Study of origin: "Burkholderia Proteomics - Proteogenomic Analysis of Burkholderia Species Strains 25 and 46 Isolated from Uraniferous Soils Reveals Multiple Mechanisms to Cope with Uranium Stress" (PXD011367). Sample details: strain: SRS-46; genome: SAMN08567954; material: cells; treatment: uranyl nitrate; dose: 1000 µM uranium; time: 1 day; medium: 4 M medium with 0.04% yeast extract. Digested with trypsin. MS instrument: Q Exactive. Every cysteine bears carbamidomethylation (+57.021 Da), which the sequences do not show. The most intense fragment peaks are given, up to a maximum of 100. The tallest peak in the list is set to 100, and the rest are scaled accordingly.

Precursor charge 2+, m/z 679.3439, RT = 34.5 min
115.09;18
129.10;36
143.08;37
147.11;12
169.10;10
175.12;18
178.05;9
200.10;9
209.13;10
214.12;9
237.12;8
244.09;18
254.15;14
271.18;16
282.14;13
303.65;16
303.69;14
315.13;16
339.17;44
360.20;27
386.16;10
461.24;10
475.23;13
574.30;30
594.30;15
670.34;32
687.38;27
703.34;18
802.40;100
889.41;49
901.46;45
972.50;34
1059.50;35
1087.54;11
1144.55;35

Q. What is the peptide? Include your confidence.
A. AAAGDAVDLVDANR [0.99]

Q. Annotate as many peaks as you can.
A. 115.09 -> a2+ | 143.08 -> b2+ | 175.12 -> y1+ | 200.10 -> internal-AAG | 214.12 -> b3+ | 244.09 -> internal-AGD | 315.13 -> internal-AAGD | 360.20 -> y3+ | 386.16 -> b5+ | 475.23 -> y4+ | 574.30 -> y5+ | 670.34 -> p-H2O++ | 687.38 -> y6+ | 802.40 -> y7+ | 901.46 -> y8+ | 972.50 -> y9+ | 1087.54 -> y10+ | 1144.55 -> y11+

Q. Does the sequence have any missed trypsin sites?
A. Zero.

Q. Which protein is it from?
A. Indolepyruvate ferredoxin oxidoreductase (WJ35_10215, A0A108CIH3, Burkholderia ubonensis), residues 873 to 886 (other genes whose proteins hold it: 1).